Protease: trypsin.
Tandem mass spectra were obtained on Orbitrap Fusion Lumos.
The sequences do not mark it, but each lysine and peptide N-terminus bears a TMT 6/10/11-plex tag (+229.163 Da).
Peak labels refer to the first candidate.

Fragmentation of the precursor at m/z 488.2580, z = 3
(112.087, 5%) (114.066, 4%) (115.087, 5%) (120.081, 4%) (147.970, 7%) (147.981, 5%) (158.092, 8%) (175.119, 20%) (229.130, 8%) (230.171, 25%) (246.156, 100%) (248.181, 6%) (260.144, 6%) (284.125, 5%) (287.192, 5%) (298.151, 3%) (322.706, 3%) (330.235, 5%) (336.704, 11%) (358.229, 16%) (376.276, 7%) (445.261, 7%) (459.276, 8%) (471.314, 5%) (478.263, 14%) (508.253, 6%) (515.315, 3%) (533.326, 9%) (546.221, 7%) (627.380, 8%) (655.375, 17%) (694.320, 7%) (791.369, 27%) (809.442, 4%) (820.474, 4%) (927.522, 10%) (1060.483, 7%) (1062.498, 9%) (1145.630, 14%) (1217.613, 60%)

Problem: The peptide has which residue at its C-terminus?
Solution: R = arginine.

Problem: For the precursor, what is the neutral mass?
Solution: Subtract 1.00728 from the m/z and multiply the result by 3: 1461.752 Da.

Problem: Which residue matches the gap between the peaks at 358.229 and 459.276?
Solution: The two peaks differ by 101.047; this matches threonine (T), residue mass 101.048.

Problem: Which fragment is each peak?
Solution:
- y1 +R, 175.119
- y2 +A, 246.156
- y4 +FD, 508.253
- y6 +GE, 694.320
- y7 +P, 791.369
- b1 +G, 287.192
- b2 +A, 358.229
- b3 +T, 459.276
- b5²⁺ +GR, 336.704
- b8²⁺ +PGE, 478.263
- b10 +FD, 1217.613
- y1-NH3, 158.092
- y2-NH3, 229.130
- b5-NH3, 655.375
- b7-NH3, 809.442
- a2, 330.235
- internal PGE, 284.125
- internal PGEFD, 546.221
- immonium R-NH3, 112.087
- immonium F, 120.081
- tag ion, 230.171

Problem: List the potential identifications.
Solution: GATGRPGEFDAR
Est. probability: 99%

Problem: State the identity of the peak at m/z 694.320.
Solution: What appears at m/z 694.320 is y6, namely the last 6 residues (GEFDAR), charge 1+.

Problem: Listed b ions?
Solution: b1, b2, b3, b5, b8 and b10.

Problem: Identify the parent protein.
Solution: Endoplasmic reticulum metallopeptidase 1 (A0A8C0QL26), residues 194 to 205 (shared; other genes: 2).

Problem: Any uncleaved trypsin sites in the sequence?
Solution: It has none.